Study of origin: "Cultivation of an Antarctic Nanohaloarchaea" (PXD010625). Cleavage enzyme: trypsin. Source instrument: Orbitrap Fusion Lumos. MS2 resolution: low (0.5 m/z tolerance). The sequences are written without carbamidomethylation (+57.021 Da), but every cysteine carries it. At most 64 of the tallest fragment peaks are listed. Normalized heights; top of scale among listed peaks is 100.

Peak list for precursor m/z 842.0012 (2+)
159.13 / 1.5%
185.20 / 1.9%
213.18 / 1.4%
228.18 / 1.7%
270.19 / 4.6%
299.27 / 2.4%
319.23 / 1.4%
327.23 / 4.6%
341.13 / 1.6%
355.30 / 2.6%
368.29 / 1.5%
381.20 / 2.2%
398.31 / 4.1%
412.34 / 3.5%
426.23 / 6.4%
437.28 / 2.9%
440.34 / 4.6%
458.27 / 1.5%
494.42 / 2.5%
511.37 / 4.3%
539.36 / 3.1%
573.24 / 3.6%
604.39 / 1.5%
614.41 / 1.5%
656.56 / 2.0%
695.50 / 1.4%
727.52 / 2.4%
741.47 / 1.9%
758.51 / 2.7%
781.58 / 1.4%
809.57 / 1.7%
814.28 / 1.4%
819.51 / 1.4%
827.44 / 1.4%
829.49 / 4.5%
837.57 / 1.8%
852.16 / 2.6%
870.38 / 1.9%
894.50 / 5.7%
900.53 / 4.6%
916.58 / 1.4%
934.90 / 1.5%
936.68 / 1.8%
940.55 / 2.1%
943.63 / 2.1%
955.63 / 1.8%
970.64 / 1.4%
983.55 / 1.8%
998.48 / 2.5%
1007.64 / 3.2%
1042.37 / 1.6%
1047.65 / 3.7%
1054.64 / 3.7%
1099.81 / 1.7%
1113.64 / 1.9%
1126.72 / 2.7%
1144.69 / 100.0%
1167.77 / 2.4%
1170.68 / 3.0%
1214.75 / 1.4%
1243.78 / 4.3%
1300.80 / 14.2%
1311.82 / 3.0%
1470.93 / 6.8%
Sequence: IVGLGVPFAALNLVGSR
Posterior probability: 0.85
Competing matches: IVGLGVPFAGLNLIGSR (0.10)
The evidence is split between these peptides.
Molecular formula: C78H131N21O20
Intensity explained: 61%
Cleavages seen: 10 of 16
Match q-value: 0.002
Measured neutral mass: 1681.988 Da
Annotated peaks for the leading candidate:
- 270.19: b3
- 319.23: y3
- 355.30: a4
- 412.34: a5
- 440.34: b5
- 511.37: a6
- 539.36: b6
- 758.51: y7
- 829.49: y8
- 900.53: y9
- 1047.65: y10
- 1126.72: y11-H2O
- 1144.69: y11
- 1243.78: y12
- 1300.80: y13
- 1470.93: y15